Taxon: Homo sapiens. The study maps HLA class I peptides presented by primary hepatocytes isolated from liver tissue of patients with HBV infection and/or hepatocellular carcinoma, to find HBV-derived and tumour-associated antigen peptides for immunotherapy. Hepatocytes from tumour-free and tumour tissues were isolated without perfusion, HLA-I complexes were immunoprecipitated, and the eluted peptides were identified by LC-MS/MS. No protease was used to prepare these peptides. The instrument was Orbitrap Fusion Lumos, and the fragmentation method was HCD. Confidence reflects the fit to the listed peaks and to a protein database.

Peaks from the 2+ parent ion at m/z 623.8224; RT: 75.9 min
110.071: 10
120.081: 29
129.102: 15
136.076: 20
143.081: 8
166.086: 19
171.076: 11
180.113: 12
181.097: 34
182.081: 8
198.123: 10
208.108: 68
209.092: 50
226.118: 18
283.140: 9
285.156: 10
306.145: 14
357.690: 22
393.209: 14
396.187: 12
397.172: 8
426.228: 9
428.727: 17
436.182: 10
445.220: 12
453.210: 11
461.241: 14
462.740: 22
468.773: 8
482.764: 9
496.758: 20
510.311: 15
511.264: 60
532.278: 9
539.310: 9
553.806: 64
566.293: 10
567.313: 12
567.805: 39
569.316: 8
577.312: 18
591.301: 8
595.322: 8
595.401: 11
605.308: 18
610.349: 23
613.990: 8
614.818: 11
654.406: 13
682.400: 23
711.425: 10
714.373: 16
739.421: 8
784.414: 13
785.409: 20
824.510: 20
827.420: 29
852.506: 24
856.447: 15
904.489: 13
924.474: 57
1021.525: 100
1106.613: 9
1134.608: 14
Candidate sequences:
- QPPPPWVHAAF - 0.99
Modifications: none | Elemental formula: C62H83N15O13 | Theoretical neutral mass: 1245.6295 Da | Intensity explained: 49% | Protein match: Neurofascin (NFASC, O94856) | Position in protein: 4-14 | Neutral mass: 1245.630 Da | Order taken from the database: Q1-P2, P5-V7, H8-A10
Explained peaks:
ion	m/z
immonium H	110.071
immonium F	120.081
int(AA)	143.081
y1	166.086
a2	198.123
b2-H2O	208.108
b2-NH3	209.092
b2	226.118
b3-NH3	306.145
y4	445.220
b8-H2O²⁺	461.241
y8²⁺	462.740
b9-H2O²⁺	496.758
y9²⁺	511.264
b10-H2O²⁺	532.278
int(PPPWV)	577.312
int(PWVHA)	591.301
precursor-H2O²⁺	614.818
int(PPPWVH)	714.373
b7-H2O	784.414
y7	827.420
y8	924.474
y9	1021.525